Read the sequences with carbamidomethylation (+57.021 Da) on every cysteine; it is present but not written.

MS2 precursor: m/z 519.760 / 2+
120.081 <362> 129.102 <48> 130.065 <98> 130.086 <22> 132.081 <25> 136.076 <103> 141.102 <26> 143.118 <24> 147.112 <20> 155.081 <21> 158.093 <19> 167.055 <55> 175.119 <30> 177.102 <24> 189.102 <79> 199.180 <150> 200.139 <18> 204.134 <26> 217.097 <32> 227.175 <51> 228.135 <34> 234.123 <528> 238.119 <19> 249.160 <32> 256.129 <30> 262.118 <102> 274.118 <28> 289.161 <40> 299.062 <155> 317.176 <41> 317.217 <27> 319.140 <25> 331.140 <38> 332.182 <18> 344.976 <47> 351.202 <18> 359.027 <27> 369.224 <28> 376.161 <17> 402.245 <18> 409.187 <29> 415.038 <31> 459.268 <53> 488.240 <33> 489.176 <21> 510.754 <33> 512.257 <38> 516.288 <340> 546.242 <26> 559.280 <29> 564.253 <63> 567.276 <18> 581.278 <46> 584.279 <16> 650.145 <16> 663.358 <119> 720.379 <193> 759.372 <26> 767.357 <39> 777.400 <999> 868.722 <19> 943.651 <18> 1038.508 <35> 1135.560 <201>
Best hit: GGFGGFGGLGGR (0.99)
Modified residues: none | Backbone bonds with an ion: 8 of 11 | Species: Apis mellifera | Observed mass: 1037.505 Da
Annotation:
120.081 <362>[imm. F] 129.102 <48>[n/a] 130.065 <98>[n/a] 130.086 <22>[n/a] 132.081 <25>[n/a] 136.076 <103>[n/a] 141.102 <26>[n/a] 143.118 <24>[n/a] 147.112 <20>[n/a] 155.081 <21>[n/a] 158.093 <19>[y1-NH3] 167.055 <55>[n/a] 175.119 <30>[y1] 177.102 <24>[n/a] 189.102 <79>[n/a] 199.180 <150>[n/a] 200.139 <18>[n/a] 204.134 <26>[n/a] 217.097 <32>[n/a] 227.175 <51>[n/a] 228.135 <34>[internal GGL] 234.123 <528>[a3] 238.119 <19>[n/a] 249.160 <32>[n/a] 256.129 <30>[n/a] 262.118 <102>[b3] 274.118 <28>[n/a] 289.161 <40>[y3] 299.062 <155>[n/a] 317.176 <41>[n/a] 317.217 <27>[n/a] 319.140 <25>[b4] 331.140 <38>[n/a] 332.182 <18>[y7^2] 344.976 <47>[n/a] 351.202 <18>[n/a] 359.027 <27>[n/a] 369.224 <28>[n/a] 376.161 <17>[b5] 402.245 <18>[y4] 409.187 <29>[internal FGGF] 415.038 <31>[n/a] 459.268 <53>[y5] 488.240 <33>[n/a] 489.176 <21>[n/a] 510.754 <33>[prec-H2O^2] 512.257 <38>[n/a] 516.288 <340>[y6] 546.242 <26>[n/a] 559.280 <29>[n/a] 564.253 <63>[n/a] 567.276 <18>[n/a] 581.278 <46>[n/a] 584.279 <16>[n/a] 650.145 <16>[n/a] 663.358 <119>[y7] 720.379 <193>[y8] 759.372 <26>[n/a] 767.357 <39>[n/a] 777.400 <999>[y9] 868.722 <19>[n/a] 943.651 <18>[n/a] 1038.508 <35>[prec] 1135.560 <201>[n/a]

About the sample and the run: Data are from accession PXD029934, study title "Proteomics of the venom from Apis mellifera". Organism(s): Apis mellifera. The sample: material: crude venom. The digestion used trypsin. The spectra were recorded on Q Exactive HF-X.